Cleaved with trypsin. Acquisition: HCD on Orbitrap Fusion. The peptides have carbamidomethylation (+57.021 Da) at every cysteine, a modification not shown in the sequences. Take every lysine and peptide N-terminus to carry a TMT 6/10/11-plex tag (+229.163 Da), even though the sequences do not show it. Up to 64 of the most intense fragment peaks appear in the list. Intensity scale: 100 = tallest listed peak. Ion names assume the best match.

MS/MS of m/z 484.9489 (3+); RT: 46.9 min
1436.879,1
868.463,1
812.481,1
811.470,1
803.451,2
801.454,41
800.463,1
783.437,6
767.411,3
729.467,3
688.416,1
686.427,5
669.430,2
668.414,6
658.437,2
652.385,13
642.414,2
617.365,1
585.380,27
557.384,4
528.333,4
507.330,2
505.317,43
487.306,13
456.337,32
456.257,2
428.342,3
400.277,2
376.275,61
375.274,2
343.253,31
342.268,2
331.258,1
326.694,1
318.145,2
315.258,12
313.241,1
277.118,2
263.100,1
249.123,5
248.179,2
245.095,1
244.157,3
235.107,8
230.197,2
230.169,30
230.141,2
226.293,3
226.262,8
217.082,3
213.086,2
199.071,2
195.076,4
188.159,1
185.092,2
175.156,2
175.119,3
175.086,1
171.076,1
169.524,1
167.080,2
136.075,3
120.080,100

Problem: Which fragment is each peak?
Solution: y1 at 376.28; y2 at 505.32; y3 at 652.39; y3^2+ at 326.69; y4 at 767.41; y5 at 868.46; b1 at 343.25; b2 at 456.34; b3 at 585.38; b4 at 686.43; b5 at 801.45; y2-H2O at 487.31; y2-H2O^2+ at 244.16; b4-H2O at 668.41; b5-H2O at 783.44; a1 at 315.26; a2 at 428.34; a3 at 557.38; a4 at 658.44; internal TD-H2O at 199.07; internal TD at 217.08; internal DF-CO at 235.11; internal FE-CO at 249.12; internal DF at 263.10; internal FE at 277.12; immonium F at 120.08; cleaved tag at 230.17

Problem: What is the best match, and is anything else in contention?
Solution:
* IIETDFEK (very strong, 99%)